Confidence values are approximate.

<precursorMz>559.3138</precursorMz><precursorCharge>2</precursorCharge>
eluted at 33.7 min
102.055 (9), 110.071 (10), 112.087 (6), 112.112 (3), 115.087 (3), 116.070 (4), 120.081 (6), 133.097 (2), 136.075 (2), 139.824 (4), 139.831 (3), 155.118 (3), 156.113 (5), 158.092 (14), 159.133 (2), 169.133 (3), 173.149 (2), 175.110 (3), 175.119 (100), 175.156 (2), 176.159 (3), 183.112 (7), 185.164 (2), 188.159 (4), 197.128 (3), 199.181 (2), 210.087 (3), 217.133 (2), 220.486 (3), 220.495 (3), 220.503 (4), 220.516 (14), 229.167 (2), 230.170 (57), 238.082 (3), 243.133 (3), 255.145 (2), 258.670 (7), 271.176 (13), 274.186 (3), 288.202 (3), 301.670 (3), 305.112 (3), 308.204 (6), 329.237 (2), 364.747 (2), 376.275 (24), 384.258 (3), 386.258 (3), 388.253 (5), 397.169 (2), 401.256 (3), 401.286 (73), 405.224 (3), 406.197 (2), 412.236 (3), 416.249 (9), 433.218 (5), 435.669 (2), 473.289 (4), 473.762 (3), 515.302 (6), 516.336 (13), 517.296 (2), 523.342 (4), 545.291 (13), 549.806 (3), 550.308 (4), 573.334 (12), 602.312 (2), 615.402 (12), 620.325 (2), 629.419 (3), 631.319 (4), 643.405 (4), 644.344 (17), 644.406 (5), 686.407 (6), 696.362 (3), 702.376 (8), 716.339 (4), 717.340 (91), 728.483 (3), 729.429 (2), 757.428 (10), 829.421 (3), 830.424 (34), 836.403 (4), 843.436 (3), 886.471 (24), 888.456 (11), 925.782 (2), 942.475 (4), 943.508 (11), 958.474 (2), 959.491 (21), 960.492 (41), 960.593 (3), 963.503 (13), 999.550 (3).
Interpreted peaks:
y1: 175.119
y2: 288.202
y3: 401.286
y5: 573.334
y6: 702.376
b1: 416.249
b2: 545.291
b3: 602.312
b4: 717.340
b5: 830.424
b6: 943.508
y1-NH3: 158.092
y2-NH3: 271.176
y3-NH3: 384.258
a1: 388.253
a2: 517.296
parent-H2O^2+: 550.308
E immonium: 102.055
R-NH3 immonium: 112.087
tag ion: 230.170
Proposed peptides:
#1 [TMT6plex]-WEGDIIR (99%)
Molecular formula: C48[13C]4H81N12[15N]O14
Error: -0.0 ppm
Intensity explained: 52%
Bond coverage: 6 of 6
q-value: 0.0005
Observed mass: 1116.613 Da
Order taken from the database: none

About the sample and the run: Species sampled: Oceanidesulfovibrio marinus. Sample details: run type: fraction series; strain: CS1; material: cells. The proteins had been digested by trypsin. Which instrument and fragmentation? Q Exactive Plus and HCD.